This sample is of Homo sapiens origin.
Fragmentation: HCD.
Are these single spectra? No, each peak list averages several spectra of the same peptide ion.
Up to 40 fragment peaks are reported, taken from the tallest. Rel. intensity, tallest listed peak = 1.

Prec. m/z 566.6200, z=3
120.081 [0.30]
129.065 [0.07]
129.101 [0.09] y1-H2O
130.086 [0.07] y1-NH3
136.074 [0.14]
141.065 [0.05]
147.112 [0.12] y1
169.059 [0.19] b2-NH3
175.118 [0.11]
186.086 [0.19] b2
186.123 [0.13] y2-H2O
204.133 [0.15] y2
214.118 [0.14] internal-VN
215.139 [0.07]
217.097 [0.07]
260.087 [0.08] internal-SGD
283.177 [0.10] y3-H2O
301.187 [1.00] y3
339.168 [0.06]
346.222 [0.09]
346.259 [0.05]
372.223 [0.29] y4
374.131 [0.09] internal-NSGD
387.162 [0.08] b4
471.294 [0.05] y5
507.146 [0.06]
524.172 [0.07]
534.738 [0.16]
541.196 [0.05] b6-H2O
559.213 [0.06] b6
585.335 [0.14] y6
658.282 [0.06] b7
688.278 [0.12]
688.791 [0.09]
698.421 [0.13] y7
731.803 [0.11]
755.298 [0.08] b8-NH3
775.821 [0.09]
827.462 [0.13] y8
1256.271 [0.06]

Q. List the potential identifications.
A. GQNSGDVNVEINVAPGK [confident]

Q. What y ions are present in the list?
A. y1, y2, y3, y4, y5, y6, y7 and y8.

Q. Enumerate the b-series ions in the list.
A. b2, b4, b6 and b7.